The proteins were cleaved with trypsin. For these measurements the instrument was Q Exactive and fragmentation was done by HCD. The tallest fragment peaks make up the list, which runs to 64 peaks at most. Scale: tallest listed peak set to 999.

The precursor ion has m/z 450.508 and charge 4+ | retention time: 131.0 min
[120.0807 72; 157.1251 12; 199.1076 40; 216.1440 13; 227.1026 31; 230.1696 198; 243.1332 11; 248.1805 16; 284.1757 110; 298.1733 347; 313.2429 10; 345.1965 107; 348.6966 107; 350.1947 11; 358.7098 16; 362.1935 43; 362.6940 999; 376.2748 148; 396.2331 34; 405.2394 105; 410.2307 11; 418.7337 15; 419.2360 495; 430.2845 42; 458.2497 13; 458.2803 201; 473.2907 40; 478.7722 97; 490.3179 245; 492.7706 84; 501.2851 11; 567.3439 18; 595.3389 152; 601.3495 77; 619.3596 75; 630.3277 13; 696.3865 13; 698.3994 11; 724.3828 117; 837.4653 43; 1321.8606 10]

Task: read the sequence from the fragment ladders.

For the precursor at m/z 450.508 in charge state 4+, the neutral mass is 1798.003 Da.

y series from the C-terminal end, starting value H2O + H+ (19.018):
y1 376.2748: +357.2570 = K(+229.16)
y2 490.3179: +114.0431 = N
y3 619.3596: +129.0417 = E
Interval from the last y ion to the full peptide (MH+): 1179.65 = a stretch that the mass alone does not identify

b series from the N-terminal end, starting value H+ (1.007):
b1 345.1965: +344.1892 = D with the terminal +229.16
b2 458.2803: +113.0838 = L/I
b3 595.3389: +137.0586 = H
b4 724.3828: +129.0439 = E
b5 837.4653: +113.0825 = L/I

Across the two ladders, b 837.4653 to the complement of y 619.3596: 343.19 = a stretch that the mass alone does not identify

Combined: [TMT6plex]-DLHEL[343.19]ENK[TMT6plex]. These steps give only the mass of each gap. L = Leu or Ile.

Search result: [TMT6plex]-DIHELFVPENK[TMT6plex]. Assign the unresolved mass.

FVP accounts for the 343.19 gap (calc. 343.190).
Whole peptide: calculated 1798.003 Da, measured 1798.003.

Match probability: 0.99
Annotation:
* 376.2748 = y1
* 490.3179 = y2
* 619.3596 = y3
* 358.7098 = y4++
* 345.1965 = b1
* 458.2803 = b2
* 595.3389 = b3
* 298.1733 = b3++
* 724.3828 = b4
* 362.6940 = b4++
* 837.4653 = b5
* 419.2360 = b5++
* 492.7706 = b6++
* 473.2907 = y2-NH3
* 601.3495 = y3-H2O
* 698.3994 = y4-H2O
* 350.1947 = y4-NH3++
* 410.2307 = b5-H2O++
* 430.2845 = a2
* 567.3439 = a3
* 696.3865 = a4
* 199.1076 = PE-CO internal
* 227.1026 = PE internal
* 243.1332 = EL internal
* 120.0807 = immonium F
* 230.1696 = whole tag